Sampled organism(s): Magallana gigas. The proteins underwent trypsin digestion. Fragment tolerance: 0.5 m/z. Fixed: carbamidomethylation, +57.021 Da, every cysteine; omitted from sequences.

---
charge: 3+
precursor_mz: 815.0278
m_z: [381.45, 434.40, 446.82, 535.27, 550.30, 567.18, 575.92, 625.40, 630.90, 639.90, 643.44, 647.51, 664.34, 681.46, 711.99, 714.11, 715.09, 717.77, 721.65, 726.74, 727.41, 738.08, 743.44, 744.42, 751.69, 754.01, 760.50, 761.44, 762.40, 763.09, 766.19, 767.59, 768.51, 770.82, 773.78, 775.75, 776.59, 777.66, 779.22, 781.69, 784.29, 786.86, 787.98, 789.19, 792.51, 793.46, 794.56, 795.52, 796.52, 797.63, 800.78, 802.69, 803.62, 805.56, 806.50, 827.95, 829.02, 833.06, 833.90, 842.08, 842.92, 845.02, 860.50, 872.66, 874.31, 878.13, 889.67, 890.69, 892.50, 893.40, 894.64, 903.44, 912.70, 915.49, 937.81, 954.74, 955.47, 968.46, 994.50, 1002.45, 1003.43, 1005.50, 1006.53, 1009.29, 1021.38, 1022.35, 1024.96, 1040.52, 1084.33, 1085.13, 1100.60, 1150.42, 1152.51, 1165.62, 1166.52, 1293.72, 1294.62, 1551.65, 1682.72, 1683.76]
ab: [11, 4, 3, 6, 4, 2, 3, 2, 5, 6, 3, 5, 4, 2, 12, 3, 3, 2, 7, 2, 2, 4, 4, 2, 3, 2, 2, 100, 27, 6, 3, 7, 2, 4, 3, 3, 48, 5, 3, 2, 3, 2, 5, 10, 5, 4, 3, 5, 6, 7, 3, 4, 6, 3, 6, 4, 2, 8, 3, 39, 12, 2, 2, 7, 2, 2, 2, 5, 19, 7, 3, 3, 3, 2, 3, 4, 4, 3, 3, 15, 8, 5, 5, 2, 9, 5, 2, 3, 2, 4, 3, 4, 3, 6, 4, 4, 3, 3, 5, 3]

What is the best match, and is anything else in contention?
1. SDVVHSYDVYQEEMPETGTTR, very strong, 99%

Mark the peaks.
381.45: y7++
434.40: y4
535.27: y5
575.92: y10++
625.40: b6
639.90: y11++
664.34: y6
711.99: b12++
761.44: y7
762.40: y7 isotope
776.59: b13++
842.08: b14++
892.50: y8
893.40: y8 isotope
903.44: b8
1002.45: b9
1021.38: y9
1022.35: y9 isotope
1150.42: y10
1165.62: b10
1166.52: b10 isotope
1293.72: b11
1294.62: b11 isotope
1551.65: b13
1682.72: b14
1683.76: b14 isotope

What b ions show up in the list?
b6, b8, b9, b10, b11, b12, b13 and b14.